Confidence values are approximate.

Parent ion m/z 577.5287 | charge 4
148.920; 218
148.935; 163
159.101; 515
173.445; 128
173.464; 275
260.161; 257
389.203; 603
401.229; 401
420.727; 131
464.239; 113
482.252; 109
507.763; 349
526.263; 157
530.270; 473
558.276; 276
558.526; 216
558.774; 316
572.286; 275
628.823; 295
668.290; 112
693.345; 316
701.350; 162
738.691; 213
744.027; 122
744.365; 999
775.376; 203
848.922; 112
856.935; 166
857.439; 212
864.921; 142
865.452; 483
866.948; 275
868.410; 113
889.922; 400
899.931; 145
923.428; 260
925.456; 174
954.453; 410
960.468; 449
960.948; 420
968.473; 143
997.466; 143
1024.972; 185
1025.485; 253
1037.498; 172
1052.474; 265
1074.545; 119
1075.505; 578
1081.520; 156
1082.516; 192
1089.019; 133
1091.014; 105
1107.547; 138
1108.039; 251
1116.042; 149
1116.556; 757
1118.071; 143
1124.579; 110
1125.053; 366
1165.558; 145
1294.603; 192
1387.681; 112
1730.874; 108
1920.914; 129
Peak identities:
z1 +R 159.101
z3 +EI 401.229
z4 +E 530.270
z7^2 +GPR 420.727
z8^2 +S 464.239
z9^2 +S 507.763
z10^2 +E 572.286
z11^2 +L 628.823
z12^2 +E 693.345
z16^2 960.468
z17^2 +E 1024.972
z18^2 +L 1081.520
c2 +EL 260.161
c3 +E 389.203
c4 +H 526.263
c7 +SYF 923.428
c8 +E 1052.474
c9 +L 1165.558
c10 +E 1294.603
c15^2 889.922
c16^2 +E 954.453
c18^2 +EI 1075.505
z16+H 1920.914
Putative peptide: ELEHSYFELESSGPREEIR (prob. 99%)
Molecular formula: C100H151N27O36
Mass error: +1.8 ppm
Cleavages seen: 13 of 18
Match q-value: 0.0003

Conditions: The specimen is from Mus musculus. Conditions of this sample: run type: fraction series; strain: C57BL/6; material: cerebellum; extract: synaptosome fraction; treatment: DSSO cross-linking; fraction: SCX fraction 19. Proteolytic enzyme: trypsin. Tandem mass spectra were obtained on LTQ Orbitrap Elite by means of ETD fragmentation.